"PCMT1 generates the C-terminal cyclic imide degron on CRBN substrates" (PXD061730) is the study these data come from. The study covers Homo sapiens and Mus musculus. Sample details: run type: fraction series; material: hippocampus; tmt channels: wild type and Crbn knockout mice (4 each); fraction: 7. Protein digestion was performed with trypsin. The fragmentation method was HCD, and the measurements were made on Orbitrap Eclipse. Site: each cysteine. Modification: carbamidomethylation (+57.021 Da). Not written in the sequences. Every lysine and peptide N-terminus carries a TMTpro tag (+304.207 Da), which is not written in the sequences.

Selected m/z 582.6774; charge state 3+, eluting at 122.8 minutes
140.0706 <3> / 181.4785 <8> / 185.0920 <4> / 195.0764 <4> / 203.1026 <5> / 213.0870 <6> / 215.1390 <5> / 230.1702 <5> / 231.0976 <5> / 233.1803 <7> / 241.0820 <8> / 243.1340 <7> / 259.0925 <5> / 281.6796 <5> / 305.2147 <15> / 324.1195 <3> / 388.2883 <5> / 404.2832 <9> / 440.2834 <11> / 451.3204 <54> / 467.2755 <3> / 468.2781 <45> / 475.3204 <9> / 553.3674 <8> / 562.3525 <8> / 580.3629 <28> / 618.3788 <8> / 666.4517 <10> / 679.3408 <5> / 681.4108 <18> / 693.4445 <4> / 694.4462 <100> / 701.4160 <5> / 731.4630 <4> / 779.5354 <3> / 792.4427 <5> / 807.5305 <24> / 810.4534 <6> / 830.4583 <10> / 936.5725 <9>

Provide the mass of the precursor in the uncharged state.
1745.010 Da, calculated as (m/z − 1.00728) × 3.

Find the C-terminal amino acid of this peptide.
Lysine, symbol K.

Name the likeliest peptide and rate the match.
1. YLLLEETEK	99%

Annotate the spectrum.
203.10 internal ET-CO, 213.09 internal ET-H2O, 215.14 internal LE-CO, 231.10 internal ET, 241.08 internal EE-H2O, 243.13 internal LE, 259.09 internal EE, 281.68 y2-H2O++, 305.21 whole tag, 440.28 a1, 451.32 y1, 468.28 b1, 553.37 a2, 562.35 y2-H2O, 580.36 y2, 666.45 a3, 681.41 y3, 694.45 b3, 779.54 a4, 792.44 y4-H2O, 807.53 b4, 810.45 y4, 936.57 b5